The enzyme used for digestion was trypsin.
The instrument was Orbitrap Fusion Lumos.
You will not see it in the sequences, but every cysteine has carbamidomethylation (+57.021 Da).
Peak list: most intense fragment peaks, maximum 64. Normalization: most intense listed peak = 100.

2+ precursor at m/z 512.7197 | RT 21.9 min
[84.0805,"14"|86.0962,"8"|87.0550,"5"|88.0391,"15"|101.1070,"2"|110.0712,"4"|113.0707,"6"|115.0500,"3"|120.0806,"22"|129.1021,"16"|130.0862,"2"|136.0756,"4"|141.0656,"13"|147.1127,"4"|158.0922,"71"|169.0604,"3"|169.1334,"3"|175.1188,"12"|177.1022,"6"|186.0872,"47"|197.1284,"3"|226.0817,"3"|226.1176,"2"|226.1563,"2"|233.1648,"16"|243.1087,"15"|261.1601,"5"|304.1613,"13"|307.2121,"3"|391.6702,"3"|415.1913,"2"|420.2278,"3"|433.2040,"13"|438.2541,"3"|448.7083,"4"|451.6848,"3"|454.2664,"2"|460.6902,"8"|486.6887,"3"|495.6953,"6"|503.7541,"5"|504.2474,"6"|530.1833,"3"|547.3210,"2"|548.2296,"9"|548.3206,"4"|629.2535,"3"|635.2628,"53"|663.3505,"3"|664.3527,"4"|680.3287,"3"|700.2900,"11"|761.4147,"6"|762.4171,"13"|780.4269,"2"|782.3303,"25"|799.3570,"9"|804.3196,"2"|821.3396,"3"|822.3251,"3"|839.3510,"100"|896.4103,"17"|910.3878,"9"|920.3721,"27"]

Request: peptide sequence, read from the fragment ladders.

The precursor ion (m/z 512.7197, charge 2+) has a neutral mass of 1023.425 Da.

The y series goes from the C-terminus, and its starting value is water plus a proton (19.018):
y1 175.1188: +156.1010 = R
y2 304.1613: +129.0425 = E
y3 433.2040: +129.0427 = E
y4 548.2296: +115.0256 = D
y5 635.2628: +87.0332 = S
y6 782.3303: +147.0675 = F
y7 839.3510: +57.0207 = G
y8 910.3878: +71.0368 = A
What remains between the final y ion and the whole peptide (MH+)? 114.04 = N

b ions read from the N-terminal end; the starting point is a proton (1.007):
b2 186.0872: +185.0799 = maybe A + N, or G + Q; order not shown
b3 243.1087: +57.0215 = G

This spectrum was matched to NAGFSDEER, which has a computed mass of 1023.426 Da.

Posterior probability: 99%
Annotation:
- a1, 87.0550
- immonium D, 88.0391
- immonium F, 120.0806
- a2, 158.0922
- b2-17, 169.0604
- y1, 175.1188
- b2, 186.0872
- b3-17, 226.0817
- b3, 243.1087
- y2, 304.1613
- y6^2, 391.6702
- y3-18, 415.1913
- y3, 433.2040
- y4, 548.2296
- y5, 635.2628
- y6, 782.3303
- y7-18, 821.3396
- y7-17, 822.3251
- y7, 839.3510
- y8, 910.3878